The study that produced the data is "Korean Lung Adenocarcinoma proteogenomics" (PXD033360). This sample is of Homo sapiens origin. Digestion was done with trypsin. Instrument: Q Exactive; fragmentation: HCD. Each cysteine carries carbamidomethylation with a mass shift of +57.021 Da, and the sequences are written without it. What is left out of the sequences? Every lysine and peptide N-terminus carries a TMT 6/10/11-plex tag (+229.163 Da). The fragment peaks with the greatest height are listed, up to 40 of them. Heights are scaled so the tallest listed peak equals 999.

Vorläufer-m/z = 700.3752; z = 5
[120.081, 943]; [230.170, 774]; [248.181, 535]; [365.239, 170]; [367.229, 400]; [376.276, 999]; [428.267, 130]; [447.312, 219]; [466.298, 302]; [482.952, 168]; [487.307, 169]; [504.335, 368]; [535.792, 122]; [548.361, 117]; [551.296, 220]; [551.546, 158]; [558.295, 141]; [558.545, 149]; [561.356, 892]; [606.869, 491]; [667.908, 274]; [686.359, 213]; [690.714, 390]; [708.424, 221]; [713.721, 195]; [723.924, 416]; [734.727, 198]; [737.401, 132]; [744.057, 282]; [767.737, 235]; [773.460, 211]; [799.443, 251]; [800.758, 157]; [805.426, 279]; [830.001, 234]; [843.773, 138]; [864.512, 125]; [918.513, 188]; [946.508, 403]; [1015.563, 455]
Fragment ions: 376.276 -> y1 +K | 504.335 -> y2 +Q | 561.356 -> y3 +G | 708.424 -> y4 +F | 428.267 -> b6^2 | 606.869 -> b9^2 +PLF | 723.924 -> b11^2 +PH | 482.952 -> b11^3 | 773.460 -> b12^2 +V | 830.001 -> b13^2 +L | 690.714 -> b16^3 +CHN | 744.057 -> b17^3 +C | 767.737 -> b18^3 +A | 800.758 -> b19^3 +V | 843.773 -> b20^3 +E | 487.307 -> y2-17 | 120.081 -> imm F | 230.170 -> intact tag
Interpretation: EVLAGRPLFPHVLCHNCAVEFNFGQK [99%]
Elemental formula: C153[13C]8H247N41[15N]2O40S2
Monoisotopic mass: 3496.8266 Da
Cleavages seen: 14 of 25
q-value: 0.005
Source protein: Heterogeneous nuclear ribonucleoprotein U (HNRNPU, Q00839)
Residues: 437-462
Organism: Homo sapiens
Order taken from the database: E1-R6, P7-F9, P10-H11, C14-N16, F21-N22